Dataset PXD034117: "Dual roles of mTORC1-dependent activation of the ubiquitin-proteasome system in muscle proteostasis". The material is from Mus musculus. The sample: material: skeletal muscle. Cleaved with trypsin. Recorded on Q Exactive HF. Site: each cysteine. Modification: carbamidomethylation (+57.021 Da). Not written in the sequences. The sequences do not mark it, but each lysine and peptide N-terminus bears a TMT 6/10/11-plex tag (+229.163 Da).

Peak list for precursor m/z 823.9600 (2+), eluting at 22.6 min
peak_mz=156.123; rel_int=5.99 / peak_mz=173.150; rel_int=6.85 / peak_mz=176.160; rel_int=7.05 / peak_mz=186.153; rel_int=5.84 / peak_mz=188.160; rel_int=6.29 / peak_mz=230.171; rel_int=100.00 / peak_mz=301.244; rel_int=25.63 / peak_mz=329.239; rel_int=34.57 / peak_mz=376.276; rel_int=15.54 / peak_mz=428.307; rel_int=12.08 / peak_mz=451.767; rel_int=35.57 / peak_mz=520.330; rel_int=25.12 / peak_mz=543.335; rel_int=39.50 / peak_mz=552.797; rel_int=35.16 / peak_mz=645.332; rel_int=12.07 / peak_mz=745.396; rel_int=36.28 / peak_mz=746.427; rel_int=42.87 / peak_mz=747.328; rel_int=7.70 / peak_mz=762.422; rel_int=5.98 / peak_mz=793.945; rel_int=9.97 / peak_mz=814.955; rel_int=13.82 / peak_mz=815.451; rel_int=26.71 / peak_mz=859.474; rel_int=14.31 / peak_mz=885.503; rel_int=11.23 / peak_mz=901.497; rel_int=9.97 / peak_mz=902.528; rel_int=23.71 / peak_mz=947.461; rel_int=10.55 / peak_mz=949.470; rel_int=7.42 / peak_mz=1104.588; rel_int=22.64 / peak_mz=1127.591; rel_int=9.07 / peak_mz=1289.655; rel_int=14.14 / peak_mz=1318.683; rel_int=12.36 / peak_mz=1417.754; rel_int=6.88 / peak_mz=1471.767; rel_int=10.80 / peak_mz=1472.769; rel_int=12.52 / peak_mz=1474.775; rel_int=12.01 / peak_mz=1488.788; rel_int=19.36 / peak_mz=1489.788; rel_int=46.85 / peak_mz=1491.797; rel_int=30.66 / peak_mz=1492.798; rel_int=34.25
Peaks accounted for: 376.28 (y1); 520.33 (y3); 746.43 (y5); 902.53 (y6); 451.77 (y6^2+); 1104.59 (y8); 552.80 (y8^2+); 1318.68 (y10); 329.24 (b1); 428.31 (b2); 543.34 (b3); 745.40 (b5); 901.50 (b6); 1127.59 (b8); 885.50 (y6-NH3); 301.24 (a1); 814.96 (precursor-H2O^2+); 815.45 (precursor-NH3^2+); 230.17 (intact tag)
Peptide call: VVDSDRPEGSK - 99%
Formula: C64[13C]8H121N17[15N]2O24
Calculated monoisotopic mass: 1645.9041 Da
Precursor mass error: +0.8 ppm
Explained intensity: 65%
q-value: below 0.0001
Neutral mass: 1645.905 Da
Order not fixed by the main ion series: S4-D5, P7-E8, G9-S10